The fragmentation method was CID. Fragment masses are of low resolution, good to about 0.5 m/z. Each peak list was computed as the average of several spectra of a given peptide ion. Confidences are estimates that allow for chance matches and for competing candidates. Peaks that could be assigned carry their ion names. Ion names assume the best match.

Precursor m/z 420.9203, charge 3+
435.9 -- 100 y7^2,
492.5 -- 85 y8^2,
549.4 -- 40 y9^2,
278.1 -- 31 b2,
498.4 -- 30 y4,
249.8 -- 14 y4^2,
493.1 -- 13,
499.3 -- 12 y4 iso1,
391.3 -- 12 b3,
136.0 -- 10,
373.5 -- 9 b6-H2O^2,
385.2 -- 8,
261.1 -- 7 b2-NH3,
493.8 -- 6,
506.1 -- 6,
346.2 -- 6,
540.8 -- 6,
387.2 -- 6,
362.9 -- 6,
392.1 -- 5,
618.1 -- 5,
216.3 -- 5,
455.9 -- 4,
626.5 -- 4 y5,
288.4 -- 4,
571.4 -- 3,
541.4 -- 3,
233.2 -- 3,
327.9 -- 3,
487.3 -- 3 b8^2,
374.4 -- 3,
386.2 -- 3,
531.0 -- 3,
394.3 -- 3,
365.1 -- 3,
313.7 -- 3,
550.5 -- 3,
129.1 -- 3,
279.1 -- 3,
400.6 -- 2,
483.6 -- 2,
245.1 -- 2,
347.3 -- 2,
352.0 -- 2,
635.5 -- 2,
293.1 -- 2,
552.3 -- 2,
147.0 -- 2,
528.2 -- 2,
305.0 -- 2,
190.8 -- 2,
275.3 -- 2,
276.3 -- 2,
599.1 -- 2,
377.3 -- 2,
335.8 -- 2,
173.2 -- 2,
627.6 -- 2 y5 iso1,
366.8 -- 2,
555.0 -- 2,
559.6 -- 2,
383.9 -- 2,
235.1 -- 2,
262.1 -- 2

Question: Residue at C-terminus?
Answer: R (arginine).

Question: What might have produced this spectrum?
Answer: YNIPFKPILR
Match probability: 99%

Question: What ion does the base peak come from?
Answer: The ion y7^2 accounts for m/z 435.9: the last 7 residues (PFKPILR), charge 2+.

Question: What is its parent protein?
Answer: Probable peptide transporter ptr2 (ptr2, Q9P380), residues 423 to 432.